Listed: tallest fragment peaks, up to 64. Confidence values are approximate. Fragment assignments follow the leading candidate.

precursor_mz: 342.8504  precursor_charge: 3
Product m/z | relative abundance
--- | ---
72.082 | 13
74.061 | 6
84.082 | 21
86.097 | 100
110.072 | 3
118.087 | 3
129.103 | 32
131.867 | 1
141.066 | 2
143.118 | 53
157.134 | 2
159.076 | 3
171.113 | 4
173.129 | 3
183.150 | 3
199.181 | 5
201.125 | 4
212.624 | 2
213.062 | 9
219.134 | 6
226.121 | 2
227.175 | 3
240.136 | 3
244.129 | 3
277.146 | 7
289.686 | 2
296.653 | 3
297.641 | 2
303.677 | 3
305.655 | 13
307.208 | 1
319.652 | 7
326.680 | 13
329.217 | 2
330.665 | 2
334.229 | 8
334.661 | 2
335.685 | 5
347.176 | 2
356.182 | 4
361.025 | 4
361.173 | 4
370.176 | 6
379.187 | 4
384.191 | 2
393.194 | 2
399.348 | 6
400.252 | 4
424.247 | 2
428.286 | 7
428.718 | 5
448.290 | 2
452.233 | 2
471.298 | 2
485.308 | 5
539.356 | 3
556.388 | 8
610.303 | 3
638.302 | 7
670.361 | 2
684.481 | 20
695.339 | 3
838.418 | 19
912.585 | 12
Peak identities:
mz,ion
72.082,immonium V
74.061,immonium T
86.097,immonium L/I
110.072,immonium H
118.087,y1
143.118,a2
171.113,b2
201.125,y2-H2O
219.134,y2
326.680,y6-H2O^2
335.685,y6^2
384.191,y7-H2O^2
393.194,y7^2
428.718,y8^2
452.233,int(GRTH)
670.361,y6
838.418,y8-H2O
Hits:
  GLADGRTHTV (confident, 99%)
Molecular formula: C42H71N15O15
Calculated mass: 1025.5254 Da
Precursor error: +3.9 ppm
Cleavages seen: 5 of 9
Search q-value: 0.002
Organism: Homo sapiens
Precursor neutral mass: 1025.529 Da
Stretches of unproven order: G1-L2, G5-H8

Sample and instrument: Source organism: Homo sapiens. These are peptides measured without any protease digest. Note that the instrument was orbitrap.